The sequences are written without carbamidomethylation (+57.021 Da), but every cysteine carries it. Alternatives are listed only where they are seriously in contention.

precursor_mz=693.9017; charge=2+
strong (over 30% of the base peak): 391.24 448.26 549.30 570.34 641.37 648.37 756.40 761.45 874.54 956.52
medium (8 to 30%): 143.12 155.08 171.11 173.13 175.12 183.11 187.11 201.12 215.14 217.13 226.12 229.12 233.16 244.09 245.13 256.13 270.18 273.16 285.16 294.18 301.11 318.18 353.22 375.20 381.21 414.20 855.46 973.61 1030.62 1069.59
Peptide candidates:
- LDQGVLLVTGPFK (prob. 0.99)
Modified residues: none
Calculated mass: 1385.7919 Da
Precursor error: -2.2 ppm
Matched intensity: 55%
Cleavages seen: 10 of 12
Taxon: Madurella mycetomatis
Precursor neutral mass: 1385.789 Da
Peak annotations:
155.08 GP internal
201.12 a2
217.13 PF-CO internal
229.12 b2
244.09 DQ internal
245.13 PF internal
256.13 TGP internal
270.18 GVL internal
285.16 QGV internal
294.18 y2
301.11 DQG internal
391.24 y3
414.20 b4
448.26 y4
549.30 y5
648.37 y6
761.45 y7
874.54 y8
973.61 y9
1030.62 y10

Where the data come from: Biological source: Madurella mycetomatis. Recorded for this sample: strain: MM55; material: mycelia; treatment: iron limitation; time: 7 days; medium: iron-deplete yeast nitrogen base with glucose and glutamine, pH 6.5; extract: SDS lysate, FASP tryptic digest. Proteins were digested with trypsin. Recorded with HCD fragmentation (instrument: Q Exactive).